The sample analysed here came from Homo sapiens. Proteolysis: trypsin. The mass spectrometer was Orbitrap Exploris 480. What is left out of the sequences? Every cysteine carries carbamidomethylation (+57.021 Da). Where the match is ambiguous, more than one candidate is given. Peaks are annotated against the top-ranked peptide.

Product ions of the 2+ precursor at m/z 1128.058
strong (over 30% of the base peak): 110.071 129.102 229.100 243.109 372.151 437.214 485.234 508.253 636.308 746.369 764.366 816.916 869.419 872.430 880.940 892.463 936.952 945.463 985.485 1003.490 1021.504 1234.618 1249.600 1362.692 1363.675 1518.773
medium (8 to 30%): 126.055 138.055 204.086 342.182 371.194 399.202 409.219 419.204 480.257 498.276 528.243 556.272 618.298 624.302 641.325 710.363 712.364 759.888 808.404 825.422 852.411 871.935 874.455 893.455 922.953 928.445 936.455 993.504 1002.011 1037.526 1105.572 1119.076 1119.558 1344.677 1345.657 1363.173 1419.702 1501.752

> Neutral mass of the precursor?
Computed: 2254.101 Da. Method: (m/z − 1.00728) × 2.

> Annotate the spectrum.
y11 = 1234.62, y12 = 1363.68, y13++ = 746.37, y15++ = 874.46, b4 = 437.21, b5 = 508.25, b6 = 636.31, b7 = 764.37, b8 = 892.46, b9 = 1021.50, b11 = 1249.60, b12 = 1362.69, b13 = 1419.70, b13++ = 710.36, b14 = 1518.77, b14++ = 759.89, b15++ = 816.92, b16++ = 880.94, b17++ = 945.46, b18++ = 1002.01, b19++ = 1037.53, b4-H2O = 419.20, b6-H2O = 618.30, b9-H2O = 1003.49, b12-H2O = 1344.68, b12-NH3 = 1345.66, b14-NH3 = 1501.75, b15-NH3++ = 808.40, b16-H2O++ = 871.94, b16-NH3++ = 872.43, b17-H2O++ = 936.46, b17-NH3++ = 936.95, b18-NH3++ = 993.50, a4 = 409.22, a5 = 480.26, parent-H2O++ = 1119.08, parent-NH3++ = 1119.56, int(PM) = 229.10, int(NQ) = 243.11, int(PMI) = 342.18, int(QEL) = 371.19, int(NQE) = 372.15, int(GVNQ) = 399.20, int(NQEL) = 485.23, int(PMIGV) = 498.28, immonium H = 110.07

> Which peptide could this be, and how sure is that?
EGIHAQQKEPMIGVNQELAY
Confidence: 0.99
Lower-ranked matches: -

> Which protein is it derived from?
Alpha-S1-casein (CSN1S1, P02662, Bos taurus), residues 140 to 159.